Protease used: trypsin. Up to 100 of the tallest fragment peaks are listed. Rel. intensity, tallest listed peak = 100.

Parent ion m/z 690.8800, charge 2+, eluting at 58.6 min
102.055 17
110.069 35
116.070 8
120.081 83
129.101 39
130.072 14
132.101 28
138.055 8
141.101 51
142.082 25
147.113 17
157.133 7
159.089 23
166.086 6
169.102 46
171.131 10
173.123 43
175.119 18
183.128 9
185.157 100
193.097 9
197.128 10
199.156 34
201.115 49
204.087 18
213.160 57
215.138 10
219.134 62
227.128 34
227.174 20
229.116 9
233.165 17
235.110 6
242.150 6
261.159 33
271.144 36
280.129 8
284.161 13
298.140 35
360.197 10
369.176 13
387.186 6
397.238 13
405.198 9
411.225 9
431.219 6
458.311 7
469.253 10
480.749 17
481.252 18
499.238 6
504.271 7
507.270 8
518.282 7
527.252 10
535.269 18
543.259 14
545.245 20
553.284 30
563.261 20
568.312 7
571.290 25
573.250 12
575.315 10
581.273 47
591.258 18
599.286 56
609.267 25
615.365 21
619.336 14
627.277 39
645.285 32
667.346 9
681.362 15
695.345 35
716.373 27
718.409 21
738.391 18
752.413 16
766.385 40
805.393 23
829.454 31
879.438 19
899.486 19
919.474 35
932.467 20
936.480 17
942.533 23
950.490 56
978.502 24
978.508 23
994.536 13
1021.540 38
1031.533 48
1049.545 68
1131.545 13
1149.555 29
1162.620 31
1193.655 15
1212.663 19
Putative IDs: {"APEALFHPSVLSL": "confident, 99%"}
Precursor error: +0.4 ppm | Explained intensity: 33% | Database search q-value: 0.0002
Assigned peaks:
  120.08 imm(F)
  1049.55 b10+
  219.13 y2+
  950.49 b9+
  141.10 a2+
  1031.53 b10-H2O+
  766.39 b7+
  1021.54 a10+
  110.07 imm(H)
  298.14 b3+
  695.35 int(PEALFH)
  1162.62 b11+
  132.10 y1+
  615.37 y6+
  932.47 b9-H2O+
  1212.66 y11+
  899.49 y8+
  738.39 a7+
  102.06 imm(E)
  284.16 int(PSV)
  369.18 b4+
  469.25 int(ALFH)
  411.23 int(PEAL)
  280.13 b3-H2O+